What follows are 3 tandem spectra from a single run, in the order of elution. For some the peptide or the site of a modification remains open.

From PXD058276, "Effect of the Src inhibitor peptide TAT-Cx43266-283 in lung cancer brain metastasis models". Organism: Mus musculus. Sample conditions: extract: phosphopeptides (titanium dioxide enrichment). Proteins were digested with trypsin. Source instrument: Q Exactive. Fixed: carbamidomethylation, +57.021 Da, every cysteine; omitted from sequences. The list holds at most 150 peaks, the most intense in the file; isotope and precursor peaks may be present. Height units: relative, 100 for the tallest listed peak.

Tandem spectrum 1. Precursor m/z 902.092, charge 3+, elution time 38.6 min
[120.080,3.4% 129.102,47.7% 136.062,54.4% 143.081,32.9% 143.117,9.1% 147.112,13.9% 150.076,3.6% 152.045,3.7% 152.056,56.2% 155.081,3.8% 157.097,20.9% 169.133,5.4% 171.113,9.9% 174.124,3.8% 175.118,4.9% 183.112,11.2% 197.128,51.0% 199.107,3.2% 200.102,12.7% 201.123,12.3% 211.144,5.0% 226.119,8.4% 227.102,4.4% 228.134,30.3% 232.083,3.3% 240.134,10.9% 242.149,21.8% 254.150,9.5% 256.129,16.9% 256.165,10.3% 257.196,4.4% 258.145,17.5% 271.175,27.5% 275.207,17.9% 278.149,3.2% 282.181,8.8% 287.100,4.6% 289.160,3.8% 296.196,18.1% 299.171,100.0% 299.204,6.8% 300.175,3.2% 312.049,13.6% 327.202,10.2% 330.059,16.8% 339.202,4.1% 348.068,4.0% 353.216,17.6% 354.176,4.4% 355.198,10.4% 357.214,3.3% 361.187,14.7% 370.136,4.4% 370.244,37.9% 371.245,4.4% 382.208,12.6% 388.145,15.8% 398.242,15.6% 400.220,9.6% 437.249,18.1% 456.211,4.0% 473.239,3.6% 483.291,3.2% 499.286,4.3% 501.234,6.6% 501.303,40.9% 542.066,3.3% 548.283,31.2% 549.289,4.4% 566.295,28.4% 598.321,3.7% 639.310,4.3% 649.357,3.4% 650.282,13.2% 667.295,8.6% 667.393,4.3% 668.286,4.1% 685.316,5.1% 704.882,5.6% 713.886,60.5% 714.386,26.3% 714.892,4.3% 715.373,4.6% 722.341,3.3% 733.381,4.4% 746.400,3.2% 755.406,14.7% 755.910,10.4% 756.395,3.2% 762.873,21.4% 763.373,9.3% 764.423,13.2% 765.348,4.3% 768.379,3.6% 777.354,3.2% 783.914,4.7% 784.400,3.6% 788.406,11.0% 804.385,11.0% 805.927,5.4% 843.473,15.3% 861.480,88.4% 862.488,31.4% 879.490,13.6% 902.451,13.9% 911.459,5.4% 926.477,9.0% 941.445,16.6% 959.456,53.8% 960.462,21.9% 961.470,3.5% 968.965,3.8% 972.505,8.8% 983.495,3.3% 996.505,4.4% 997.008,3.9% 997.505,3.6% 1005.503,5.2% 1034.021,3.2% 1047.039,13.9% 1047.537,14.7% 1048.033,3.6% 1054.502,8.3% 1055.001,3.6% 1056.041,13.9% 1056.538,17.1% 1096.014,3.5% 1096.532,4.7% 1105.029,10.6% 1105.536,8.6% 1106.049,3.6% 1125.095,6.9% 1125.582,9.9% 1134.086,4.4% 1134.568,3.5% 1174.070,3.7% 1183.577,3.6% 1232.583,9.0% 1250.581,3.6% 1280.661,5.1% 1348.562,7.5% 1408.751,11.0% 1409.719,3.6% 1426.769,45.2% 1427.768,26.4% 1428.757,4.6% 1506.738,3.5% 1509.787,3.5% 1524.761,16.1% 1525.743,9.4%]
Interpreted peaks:
* 129.10 = y1-H2O
* 143.08 = b2
* 147.11 = y1
* 228.13 = internal AVG
* 240.13 = internal GVT-H2O
* 242.15 = b3
* 256.17 = internal VGV
* 257.20 = y2-H2O
* 258.15 = internal GVT
* 271.18 = a4
* 275.21 = y2
* 287.10 = internal GND
* 299.17 = b4
* 300.18 = b4 iso1
* 327.20 = internal AVGV
* 355.20 = internal KEP
* 357.21 = internal VGVT
* 370.24 = a5
* 371.25 = a5 iso1
* 388.15 = internal TGND
* 398.24 = b5
* 437.25 = internal PPNK
* 483.29 = y4-H2O
* 499.29 = b6
* 501.30 = y4
* 566.30 = internal PPNKE
* 650.28 = y5-H2O
* 713.89 = y13-H3PO4 2+
* 714.39 = y13-H3PO4 2+ iso1
* 714.89 = y13-H3PO4 2+ iso2
* 762.87 = y13 2+
* 763.37 = y13 2+ iso1
* 764.42 = y7-H3PO4
* 765.35 = y6
* 804.39 = y14-H3PO4 2+
* 861.48 = y8-H3PO4
* 862.49 = y8-H3PO4 iso1
* 911.46 = y16-H3PO4 2+
* 941.45 = y8-H2O
* 959.46 = y8
* 960.46 = y8 iso1
* 961.47 = y8 iso2
* 968.97 = y17-H3PO4 2+
* 1054.50 = y19-H3PO4 2+
* 1055.00 = y19-H3PO4 2+ iso1
* 1105.03 = y20-H3PO4 2+
* 1105.54 = y20-H3PO4 2+ iso1
* 1426.77 = y13-H3PO4
* 1427.77 = y13-H3PO4 iso1
* 1506.74 = y13-H2O
Interpretation: AAVGVTGNDITT[Phospho]PPNKEPPPS[Phospho]PEKK
Confidence: 95%
Formula: C111H184N30O44P2; Calculated monoisotopic mass: 2703.2558 Da; Bonds covered: 11 of 24; Protein: Microtubule-associated protein 4 (Map4, P27546); Location: 647-671; Taxon: Mus musculus; Order not fixed by the main ion series: G7-T12, P13-E17, P20-S21, P22-E23

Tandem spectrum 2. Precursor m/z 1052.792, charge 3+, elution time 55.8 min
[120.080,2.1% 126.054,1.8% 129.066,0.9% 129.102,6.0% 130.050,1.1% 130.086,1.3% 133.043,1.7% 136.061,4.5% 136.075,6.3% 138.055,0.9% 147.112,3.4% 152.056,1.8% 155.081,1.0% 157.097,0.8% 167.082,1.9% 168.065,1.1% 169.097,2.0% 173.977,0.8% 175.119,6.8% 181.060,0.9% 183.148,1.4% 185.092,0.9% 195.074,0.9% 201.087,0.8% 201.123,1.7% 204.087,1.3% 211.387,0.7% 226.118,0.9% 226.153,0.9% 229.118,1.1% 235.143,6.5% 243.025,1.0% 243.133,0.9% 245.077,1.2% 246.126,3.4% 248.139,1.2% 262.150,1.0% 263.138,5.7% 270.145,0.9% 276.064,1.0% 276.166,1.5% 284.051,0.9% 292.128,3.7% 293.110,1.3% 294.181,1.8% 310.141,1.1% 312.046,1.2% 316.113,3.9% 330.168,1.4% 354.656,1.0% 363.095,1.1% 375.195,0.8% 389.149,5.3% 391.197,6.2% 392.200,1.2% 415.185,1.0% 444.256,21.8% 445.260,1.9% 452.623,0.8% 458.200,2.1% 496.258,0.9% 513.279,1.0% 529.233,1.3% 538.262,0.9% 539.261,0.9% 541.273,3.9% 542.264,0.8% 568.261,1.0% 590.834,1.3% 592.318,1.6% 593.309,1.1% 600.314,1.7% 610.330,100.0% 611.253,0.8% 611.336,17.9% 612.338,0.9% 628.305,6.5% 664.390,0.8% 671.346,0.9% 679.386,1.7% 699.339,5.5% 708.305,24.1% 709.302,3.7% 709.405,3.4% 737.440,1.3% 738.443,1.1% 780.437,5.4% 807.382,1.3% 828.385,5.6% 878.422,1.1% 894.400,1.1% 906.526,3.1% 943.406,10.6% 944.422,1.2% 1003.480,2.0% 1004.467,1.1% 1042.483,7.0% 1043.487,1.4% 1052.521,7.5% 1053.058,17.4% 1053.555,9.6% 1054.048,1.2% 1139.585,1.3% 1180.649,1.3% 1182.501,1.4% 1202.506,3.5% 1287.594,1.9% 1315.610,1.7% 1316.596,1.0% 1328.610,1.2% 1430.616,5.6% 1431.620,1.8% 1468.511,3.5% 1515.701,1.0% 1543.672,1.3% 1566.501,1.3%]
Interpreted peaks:
* 133.04 = imm. C(cam)
* 169.10 = internal PA
* 175.12 = y1
* 201.09 = internal AE
* 201.12 = internal ID-CO
* 229.12 = internal ID
* 245.08 = internal ED
* 270.15 = internal PAT
* 276.06 = internal CD
* 276.17 = y2
* 316.11 = internal EDA
* 330.17 = internal DLT
* 354.66 = y6 2+
* 363.10 = internal CDS
* 389.15 = internal CID
* 444.26 = y4
* 445.26 = y4 iso1
* 458.20 = b4
* 513.28 = y5-H3PO4
* 529.23 = b5
* 600.31 = a6
* 610.33 = y6-H3PO4
* 611.25 = y5
* 611.34 = y6-H3PO4 iso1
* 612.34 = y6-H3PO4 iso2
* 628.31 = b6
* 671.35 = a7
* 699.34 = b7
* 708.31 = y6
* 709.30 = y6 iso1
* 709.41 = y7-H3PO4
* 780.44 = y8-H3PO4
* 807.38 = y7
* 828.39 = b8
* 878.42 = y8
* 943.41 = b9
* 1042.48 = b10
* 1043.49 = b10 iso1
* 1139.59 = y12-H3PO4
* 1202.51 = b11
* 1287.59 = a12
* 1315.61 = b12
* 1430.62 = b13
* 1431.62 = b13 iso1
* 1515.70 = y15-H3PO4
Interpretation: GREDAVAEDVCIDLTCDSGSQAVPS[Phospho]PATR
Confidence: 99%
Formula: C123H203N38O53PS2; Calculated monoisotopic mass: 3155.3537 Da; Bonds covered: 17 of 28; Order not fixed by the main ion series: G1-D4, L14-Q21, P26-A27

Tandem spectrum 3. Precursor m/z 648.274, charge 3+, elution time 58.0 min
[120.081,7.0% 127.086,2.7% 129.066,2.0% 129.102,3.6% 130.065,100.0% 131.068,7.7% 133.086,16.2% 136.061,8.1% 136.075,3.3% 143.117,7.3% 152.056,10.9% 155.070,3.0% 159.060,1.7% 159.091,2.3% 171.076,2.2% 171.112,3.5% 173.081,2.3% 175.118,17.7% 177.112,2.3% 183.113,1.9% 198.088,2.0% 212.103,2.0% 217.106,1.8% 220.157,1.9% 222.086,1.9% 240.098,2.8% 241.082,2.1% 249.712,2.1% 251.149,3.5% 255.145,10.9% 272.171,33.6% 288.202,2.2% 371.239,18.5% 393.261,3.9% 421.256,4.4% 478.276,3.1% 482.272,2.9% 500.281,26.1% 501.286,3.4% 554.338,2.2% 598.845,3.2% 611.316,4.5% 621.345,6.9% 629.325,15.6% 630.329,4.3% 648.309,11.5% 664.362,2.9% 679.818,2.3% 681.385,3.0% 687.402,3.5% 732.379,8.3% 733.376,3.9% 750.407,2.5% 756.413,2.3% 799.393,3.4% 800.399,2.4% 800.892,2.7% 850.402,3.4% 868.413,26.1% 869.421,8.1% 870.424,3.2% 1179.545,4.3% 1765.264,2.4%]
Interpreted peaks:
* 143.12 = a2
* 159.09 = imm. W
* 171.11 = b2
* 175.12 = y1
* 255.15 = y2-NH3
* 272.17 = y2
* 371.24 = y3
* 393.26 = a4
* 421.26 = b4
* 478.28 = b5
* 482.27 = y4-H2O
* 500.28 = y4
* 501.29 = y4 iso1
* 611.32 = y5-H2O
* 629.33 = y5
* 630.33 = y5 iso1
* 664.36 = b6
* 799.39 = y7-H3PO4
* 800.40 = y7-H3PO4 iso1
Interpretation: GLLHGWS[Phospho]QSS[Phospho]TEEVPR
Confidence: 40%
Could also be: GLLHGWSQS[Phospho]S[Phospho]TEEVPR (prob. 25%); GLLHGWS[Phospho]QS[Phospho]STEEVPR (prob. 25%); GLLHGWS[Phospho]QSST[Phospho]EEVPR (prob. 5%)
The doubt is over which residue is modified.
Protein: Sorbin and SH3 domain-containing protein 2 (Sorbs2, Q3UTJ2); Location: 568-583; Taxon: Mus musculus